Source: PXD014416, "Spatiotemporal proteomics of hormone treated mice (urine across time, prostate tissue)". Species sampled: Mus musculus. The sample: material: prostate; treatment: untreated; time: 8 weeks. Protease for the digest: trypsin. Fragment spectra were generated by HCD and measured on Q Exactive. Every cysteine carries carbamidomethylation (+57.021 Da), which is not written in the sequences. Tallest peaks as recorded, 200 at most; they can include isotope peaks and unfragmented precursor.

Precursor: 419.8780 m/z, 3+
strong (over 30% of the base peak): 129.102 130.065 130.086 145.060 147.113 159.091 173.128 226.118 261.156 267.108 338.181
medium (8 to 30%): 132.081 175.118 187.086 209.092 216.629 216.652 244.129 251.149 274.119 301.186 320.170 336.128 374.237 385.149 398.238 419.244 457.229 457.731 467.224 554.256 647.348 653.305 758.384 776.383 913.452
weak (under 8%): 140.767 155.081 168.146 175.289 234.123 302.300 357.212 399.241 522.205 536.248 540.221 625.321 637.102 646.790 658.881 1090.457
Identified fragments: 129.102 y1-H2O | 130.086 y1-NH3 | 145.060 b2 | 147.113 y1 | 159.091 imm W | 244.129 y2-NH3 | 261.156 y2 | 320.170 internal SLH-H2O | 338.181 internal SLH | 357.212 y3-NH3 | 374.237 y3 | 457.229 y7++ | 457.731 y7++ iso1 | 467.224 internal SLHE | 540.221 internal HESW | 647.348 y5 | 758.384 y6-H2O | 776.383 y6 | 913.452 y7
Top hit: GSSLHESWLNK
Estimated probability: 99%
Competing matches: -
Mods: none | Cleavages seen: 7 of 10 | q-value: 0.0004 | Residues the ladder does not order: G1-S2, S3-L4, S7-W8